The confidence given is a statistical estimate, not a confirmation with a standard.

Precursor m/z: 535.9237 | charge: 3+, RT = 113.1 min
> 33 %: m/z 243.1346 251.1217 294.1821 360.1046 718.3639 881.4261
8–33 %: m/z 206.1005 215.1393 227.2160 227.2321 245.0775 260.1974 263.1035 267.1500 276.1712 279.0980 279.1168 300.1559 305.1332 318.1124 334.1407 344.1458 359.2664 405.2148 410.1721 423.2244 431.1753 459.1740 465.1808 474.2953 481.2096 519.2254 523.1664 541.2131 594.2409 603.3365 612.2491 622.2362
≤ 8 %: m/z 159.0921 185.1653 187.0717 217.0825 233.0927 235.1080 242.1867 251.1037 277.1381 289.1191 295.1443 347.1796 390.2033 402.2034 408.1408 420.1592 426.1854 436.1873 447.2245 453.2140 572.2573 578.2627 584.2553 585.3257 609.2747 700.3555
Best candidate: MFFDALYDEDVIK (almost certain, 99%)
Modifications: none | Chemical formula: C75H108N14O23S | Precursor error: +3.7 ppm | Taxon: Danio rerio | Neutral mass: 1604.749 Da | Stretches of unproven order: M1-F2, I12-K13
Fragment matches: 260.20 = y2, 359.27 = y3, 474.30 = y4, 603.34 = y5, 718.36 = y6, 881.43 = y7, 279.12 = b2, 426.19 = b3, 541.21 = b4, 612.25 = b5, 242.19 = y2-H2O, 585.33 = y5-H2O, 700.36 = y6-H2O, 594.24 = b5-H2O, 251.12 = a2, 584.26 = a5, 300.16 = int(DAL), 334.14 = int(FDA), 344.15 = int(EDV), 360.10 = int(DED), 408.14 = int(YDE), 410.17 = int(FFD), 447.22 = int(FDAL), 459.17 = int(DEDV), 481.21 = int(FFDA), 523.17 = int(YDED)

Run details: The sample material stems from Danio rerio. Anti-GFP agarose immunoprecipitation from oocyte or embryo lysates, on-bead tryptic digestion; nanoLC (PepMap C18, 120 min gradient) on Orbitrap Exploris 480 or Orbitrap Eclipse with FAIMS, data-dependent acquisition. The proteins had been digested by trypsin. Precursor fragmentation: HCD.